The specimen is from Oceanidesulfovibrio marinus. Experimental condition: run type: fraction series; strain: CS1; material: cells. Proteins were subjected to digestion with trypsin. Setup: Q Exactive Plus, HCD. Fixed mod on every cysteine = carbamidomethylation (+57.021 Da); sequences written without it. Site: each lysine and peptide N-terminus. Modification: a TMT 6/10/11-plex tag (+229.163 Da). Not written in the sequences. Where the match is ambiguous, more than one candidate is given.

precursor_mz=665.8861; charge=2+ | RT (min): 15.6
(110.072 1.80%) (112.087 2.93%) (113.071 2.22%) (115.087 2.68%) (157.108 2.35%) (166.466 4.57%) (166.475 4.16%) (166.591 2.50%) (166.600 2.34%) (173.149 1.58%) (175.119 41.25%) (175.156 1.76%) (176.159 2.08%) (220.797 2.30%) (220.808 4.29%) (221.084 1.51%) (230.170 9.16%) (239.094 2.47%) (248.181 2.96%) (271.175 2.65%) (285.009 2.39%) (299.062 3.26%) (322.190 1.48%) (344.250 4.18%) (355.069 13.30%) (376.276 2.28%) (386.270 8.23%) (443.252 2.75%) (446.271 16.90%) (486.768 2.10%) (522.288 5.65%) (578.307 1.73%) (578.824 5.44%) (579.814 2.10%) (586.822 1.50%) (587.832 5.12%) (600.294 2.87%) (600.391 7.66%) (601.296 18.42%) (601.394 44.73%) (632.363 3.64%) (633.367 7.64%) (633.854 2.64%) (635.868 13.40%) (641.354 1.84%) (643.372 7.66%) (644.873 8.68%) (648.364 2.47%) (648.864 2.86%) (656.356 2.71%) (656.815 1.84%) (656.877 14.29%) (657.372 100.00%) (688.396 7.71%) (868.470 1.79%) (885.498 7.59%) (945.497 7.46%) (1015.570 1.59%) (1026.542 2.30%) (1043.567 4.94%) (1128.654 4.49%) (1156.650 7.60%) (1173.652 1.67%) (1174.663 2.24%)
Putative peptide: RQEIESAIR (secure)
Modified residues: only the fixed ones | Formula: C53[13C]4H100N17[15N]O18 | Bond coverage: 6 of 8 | Source protein: Phosphoenolpyruvate synthase (DQK91_06945, A0A6P1ZK04) | Protein's organism: Oceanidesulfovibrio marinus
Fragment annotation: y1 (175.119), y4 (446.271), y6 (688.396), y8 (945.497), b1 (386.270), b3 (643.372), b5 (885.498), b5^2+ (443.252), b6^2+ (486.768), b7 (1043.567), b7^2+ (522.288), b8 (1156.650), b8^2+ (578.824), y1-H2O (157.108), y2-NH3 (271.175), b5-NH3 (868.470), b7-NH3 (1026.542), a7 (1015.570), a8 (1128.654), precursor-H2O^2+ (656.877), precursor-NH3^2+ (657.372), Imm-R-NH3 (112.087), tag ion (230.170)